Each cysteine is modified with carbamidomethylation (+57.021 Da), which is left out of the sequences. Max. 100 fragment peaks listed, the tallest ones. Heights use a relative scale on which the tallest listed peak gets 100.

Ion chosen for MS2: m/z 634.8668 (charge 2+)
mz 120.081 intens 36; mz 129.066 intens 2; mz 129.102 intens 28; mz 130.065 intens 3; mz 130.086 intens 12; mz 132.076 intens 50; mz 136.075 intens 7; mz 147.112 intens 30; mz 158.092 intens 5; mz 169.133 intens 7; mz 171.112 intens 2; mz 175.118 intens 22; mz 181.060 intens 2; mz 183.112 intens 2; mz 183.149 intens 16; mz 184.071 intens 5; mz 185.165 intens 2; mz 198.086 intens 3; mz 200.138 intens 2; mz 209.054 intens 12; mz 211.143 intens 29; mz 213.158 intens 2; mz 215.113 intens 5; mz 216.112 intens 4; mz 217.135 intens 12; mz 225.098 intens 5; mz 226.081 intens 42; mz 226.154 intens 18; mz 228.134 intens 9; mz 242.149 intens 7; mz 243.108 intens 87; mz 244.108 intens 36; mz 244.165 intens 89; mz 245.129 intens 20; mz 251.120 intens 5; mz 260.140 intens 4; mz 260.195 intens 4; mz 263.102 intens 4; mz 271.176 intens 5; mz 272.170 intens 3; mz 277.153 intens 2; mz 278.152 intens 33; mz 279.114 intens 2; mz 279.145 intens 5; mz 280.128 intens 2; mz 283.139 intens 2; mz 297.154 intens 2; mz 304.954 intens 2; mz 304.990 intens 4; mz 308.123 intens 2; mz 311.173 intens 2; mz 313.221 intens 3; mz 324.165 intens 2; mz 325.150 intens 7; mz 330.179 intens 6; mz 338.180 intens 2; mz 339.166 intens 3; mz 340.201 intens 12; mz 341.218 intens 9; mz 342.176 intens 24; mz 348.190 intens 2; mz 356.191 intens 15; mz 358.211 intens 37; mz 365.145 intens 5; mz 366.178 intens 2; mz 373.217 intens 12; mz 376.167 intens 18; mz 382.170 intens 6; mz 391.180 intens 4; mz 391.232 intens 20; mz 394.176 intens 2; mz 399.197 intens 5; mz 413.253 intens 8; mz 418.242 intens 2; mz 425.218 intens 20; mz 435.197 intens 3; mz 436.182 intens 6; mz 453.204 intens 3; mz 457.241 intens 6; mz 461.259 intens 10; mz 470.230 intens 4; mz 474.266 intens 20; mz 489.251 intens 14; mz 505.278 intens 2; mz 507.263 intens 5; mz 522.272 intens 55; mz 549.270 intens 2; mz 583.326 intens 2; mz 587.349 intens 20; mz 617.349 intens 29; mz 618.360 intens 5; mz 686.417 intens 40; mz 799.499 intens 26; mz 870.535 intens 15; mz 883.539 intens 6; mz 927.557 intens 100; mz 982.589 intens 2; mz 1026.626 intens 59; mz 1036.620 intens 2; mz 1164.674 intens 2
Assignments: y1+ +R (175.118); y3+ +PT (373.217); y4+ +T (474.266); y5+ +I (587.349); y6+ +V (686.417); y7+ +I (799.499); y8+ +A (870.535); y9+ +G (927.557); y10+ +V (1026.626); b2+ +NQ (243.108); b3+ +V (342.176); b4+ +G (399.197); b5+ +A (470.230); y1-NH3+ (158.092); y3-NH3+ (356.191); y4-NH3+ (457.241); b2-H2O+ (225.098); b2-NH3+ (226.081); b3-H2O+ (324.165); b3-NH3+ (325.150); b4-NH3+ (382.170); b5-NH3+ (453.204); a2+ (215.113); int(VGA) (228.134); int(GAI) (242.149); int(VGAI) (341.218)
Assignment: NQVGAIVITPTR (high)
Elemental formula: C55H97N17O17
Theoretical neutral mass: 1267.7248 Da
Error: -4.6 ppm
Matched intensity: 41%
Backbone bonds with an ion: 9 of 11
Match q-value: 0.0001
Taxon: Mus musculus
Stretches of unproven order: N1-Q2, P10-T11

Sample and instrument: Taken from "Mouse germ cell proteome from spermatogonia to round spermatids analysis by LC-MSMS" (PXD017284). The sample derives from Mus musculus. Recorded for this sample: material: male germ cells; fraction: fraction 5. enzyme=trypsin. Mass spectrometer Q Exactive HF, fragmentation HCD.